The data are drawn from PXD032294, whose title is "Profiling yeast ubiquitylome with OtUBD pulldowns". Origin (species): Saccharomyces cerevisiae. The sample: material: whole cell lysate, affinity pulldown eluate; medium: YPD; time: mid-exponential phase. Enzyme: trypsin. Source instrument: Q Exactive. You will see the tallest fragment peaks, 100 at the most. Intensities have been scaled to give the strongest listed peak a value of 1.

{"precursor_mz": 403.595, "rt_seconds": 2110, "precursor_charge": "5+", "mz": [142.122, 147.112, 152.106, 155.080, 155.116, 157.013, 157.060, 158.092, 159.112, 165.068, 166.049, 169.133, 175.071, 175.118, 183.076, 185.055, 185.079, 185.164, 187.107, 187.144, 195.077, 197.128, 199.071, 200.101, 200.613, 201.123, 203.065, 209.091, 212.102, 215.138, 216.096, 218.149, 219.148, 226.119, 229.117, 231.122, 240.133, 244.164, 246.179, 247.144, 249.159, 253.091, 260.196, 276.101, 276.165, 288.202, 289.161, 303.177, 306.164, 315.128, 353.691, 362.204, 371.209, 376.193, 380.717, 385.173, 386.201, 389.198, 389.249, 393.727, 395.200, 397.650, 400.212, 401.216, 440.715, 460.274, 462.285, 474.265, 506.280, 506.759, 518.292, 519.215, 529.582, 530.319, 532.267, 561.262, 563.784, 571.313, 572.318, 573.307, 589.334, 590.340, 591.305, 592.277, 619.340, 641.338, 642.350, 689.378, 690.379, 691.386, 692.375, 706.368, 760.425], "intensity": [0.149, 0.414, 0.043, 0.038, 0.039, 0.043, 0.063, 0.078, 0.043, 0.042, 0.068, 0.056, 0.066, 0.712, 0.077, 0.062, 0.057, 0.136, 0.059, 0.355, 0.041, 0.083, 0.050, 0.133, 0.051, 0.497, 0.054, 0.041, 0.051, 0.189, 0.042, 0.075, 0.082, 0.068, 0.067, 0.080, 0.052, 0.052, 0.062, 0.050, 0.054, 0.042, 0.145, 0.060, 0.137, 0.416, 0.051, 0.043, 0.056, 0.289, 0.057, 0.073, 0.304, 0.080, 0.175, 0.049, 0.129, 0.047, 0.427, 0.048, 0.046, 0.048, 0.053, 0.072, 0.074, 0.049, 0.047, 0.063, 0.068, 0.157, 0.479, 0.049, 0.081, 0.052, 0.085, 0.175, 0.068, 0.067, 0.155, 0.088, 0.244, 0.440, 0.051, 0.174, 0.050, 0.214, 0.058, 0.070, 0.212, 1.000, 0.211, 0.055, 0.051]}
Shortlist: {"AQDLSDDEKHDNKELTR": "very high"}
PTMs: none | Formula: C81H132N26O34 | Monoisotopic mass: 2012.9399 Da | Share of listed intensity explained: 24% | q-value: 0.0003 | Source protein: RNA cytidine acetyltransferase (KRE33, P53914) | Location: 811-827 | Precursor neutral mass: 2012.939 Da | Residues whose order the peaks leave open: A1-Q2, S5-K9, H10-D11, N12-K13
What each peak is: 175.118 = y1, 276.165 = y2, 389.249 = y3, 518.292 = y4, 760.425 = y6, 380.717 = y6++, 506.759 = y8++, 529.582 = y13+++, 200.101 = b2, 315.128 = b3, 158.092 = y1-NH3, 183.076 = b2-NH3, 395.200 = internal EKH